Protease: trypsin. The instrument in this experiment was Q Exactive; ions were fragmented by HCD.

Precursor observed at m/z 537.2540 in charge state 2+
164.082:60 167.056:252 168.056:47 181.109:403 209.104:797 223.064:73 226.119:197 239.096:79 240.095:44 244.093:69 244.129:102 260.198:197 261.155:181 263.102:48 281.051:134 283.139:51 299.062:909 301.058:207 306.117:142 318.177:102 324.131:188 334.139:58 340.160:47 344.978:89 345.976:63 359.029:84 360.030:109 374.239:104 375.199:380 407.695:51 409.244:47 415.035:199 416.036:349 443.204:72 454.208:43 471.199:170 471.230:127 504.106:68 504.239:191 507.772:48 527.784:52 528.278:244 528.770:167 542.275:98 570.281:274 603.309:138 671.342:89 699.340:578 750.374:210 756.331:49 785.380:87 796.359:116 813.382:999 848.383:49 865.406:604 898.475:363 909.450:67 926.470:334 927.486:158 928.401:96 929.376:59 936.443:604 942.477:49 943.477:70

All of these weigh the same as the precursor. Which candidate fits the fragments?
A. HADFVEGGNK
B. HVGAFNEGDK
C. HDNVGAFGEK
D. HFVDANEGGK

Answer A: HADFVEGGNK.

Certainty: 0.99
Matched peaks: 209.104: b(2), 936.443: y(9), 865.406: y(8), 181.109: a(2), 375.199: y(4), 750.374: y(7), 504.239: y(5), 324.131: b(3), 261.155: y(2), 471.199: b(4), 306.117: b(3)-H2O, 603.309: y(6), 244.129: y(2)-NH3, 318.177: y(3), 443.204: a(4), 244.093: EGG internal, 334.139: ADF internal, 848.383: y(8)-NH3, 756.331: b(7)